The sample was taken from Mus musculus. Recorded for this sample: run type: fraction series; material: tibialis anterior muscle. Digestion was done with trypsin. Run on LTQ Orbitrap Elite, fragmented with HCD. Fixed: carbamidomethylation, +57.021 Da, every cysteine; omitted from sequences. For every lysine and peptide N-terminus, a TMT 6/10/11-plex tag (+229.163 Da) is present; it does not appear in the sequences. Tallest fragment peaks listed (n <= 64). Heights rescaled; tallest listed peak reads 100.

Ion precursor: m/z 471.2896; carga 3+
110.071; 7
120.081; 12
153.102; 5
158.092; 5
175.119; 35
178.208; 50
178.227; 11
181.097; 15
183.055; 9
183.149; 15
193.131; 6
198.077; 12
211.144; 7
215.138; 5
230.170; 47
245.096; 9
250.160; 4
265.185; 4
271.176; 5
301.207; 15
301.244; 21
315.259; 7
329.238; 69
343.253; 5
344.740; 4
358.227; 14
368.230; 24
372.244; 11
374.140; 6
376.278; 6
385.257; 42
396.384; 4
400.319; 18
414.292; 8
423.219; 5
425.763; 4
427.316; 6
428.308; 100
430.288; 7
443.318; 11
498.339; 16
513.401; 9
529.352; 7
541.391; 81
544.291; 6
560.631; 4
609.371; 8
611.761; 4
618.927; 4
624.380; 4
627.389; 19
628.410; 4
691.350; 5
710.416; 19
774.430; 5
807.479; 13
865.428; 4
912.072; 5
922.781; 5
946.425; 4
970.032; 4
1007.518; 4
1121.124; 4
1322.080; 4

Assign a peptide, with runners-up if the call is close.
VVLPM(ox)ELPIR
Chance of being right: 99%
Also possible: none in contention

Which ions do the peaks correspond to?
175.12 y1, 385.26 y3, 193.13 y3^2, 498.34 y4, 627.39 y5, 329.24 b1, 428.31 b2, 541.39 b3, 158.09 y1-NH3, 271.18 y2-NH3, 368.23 y3-NH3, 609.37 y5-H2O, 710.42 y6-CH4SO, 301.24 a1, 513.40 a3, 183.15 int LP-CO, 211.14 int LP, 245.10 int PM(ox), 374.14 int PM(ox)E, 230.17 whole tag